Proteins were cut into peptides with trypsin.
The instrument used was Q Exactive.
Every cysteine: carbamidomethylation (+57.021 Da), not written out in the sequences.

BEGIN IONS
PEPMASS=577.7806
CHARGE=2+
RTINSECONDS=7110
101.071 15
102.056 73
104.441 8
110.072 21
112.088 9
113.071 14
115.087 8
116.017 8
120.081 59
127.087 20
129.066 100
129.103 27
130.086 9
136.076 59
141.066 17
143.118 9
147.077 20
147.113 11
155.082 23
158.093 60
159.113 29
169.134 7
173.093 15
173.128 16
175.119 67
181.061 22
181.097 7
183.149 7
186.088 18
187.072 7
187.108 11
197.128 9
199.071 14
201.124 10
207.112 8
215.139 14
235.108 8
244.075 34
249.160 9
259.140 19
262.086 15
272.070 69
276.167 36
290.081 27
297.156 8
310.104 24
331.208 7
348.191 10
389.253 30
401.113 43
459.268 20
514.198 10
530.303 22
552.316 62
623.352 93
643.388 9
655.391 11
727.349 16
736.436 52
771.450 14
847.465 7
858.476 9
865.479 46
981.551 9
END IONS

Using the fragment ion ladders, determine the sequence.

The 2+ precursor ion, m/z 577.7806, has neutral mass 1153.547 Da.

y series from the C-terminal end, starting value H2O + H+ (19.018):
y1 175.119: +156.101 = R
y2 276.167: +101.048 = T
y3 389.253: +113.086 = L/I
y4 552.316: +163.063 = Y
y5 623.352: +71.036 = A
y6 736.436: +113.084 = L/I
y7 865.479: +129.043 = E
Going from the last y ion to the whole peptide (MH+): 289.07 = maybe C(+57.02) + E; order not shown

From these steps alone: {289.07}ELAYLTR. I and L are not distinguished.

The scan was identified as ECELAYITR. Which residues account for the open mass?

Gap 289.07 -> EC[+57.0215] (289.073)
Total: 1153.544 Da calculated, 1153.547 Da from the precursor.

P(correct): 0.99
Annotation: 175.119 y1, 276.167 y2, 389.253 y3, 552.316 y4, 623.352 y5, 736.436 y6, 865.479 y7, 290.081 b2, 158.093 y1-NH3, 259.140 y2-NH3, 847.465 y7-H2O, 272.070 b2-H2O, 401.113 b3-H2O, 514.198 b4-H2O, 102.056 a1, 262.086 a2, 197.128 internal IT-H2O, 207.112 internal AY-CO, 215.139 internal IT, 235.108 internal AY, 348.191 internal LAY, 112.088 Imm-R-NH3, 136.076 Imm-Y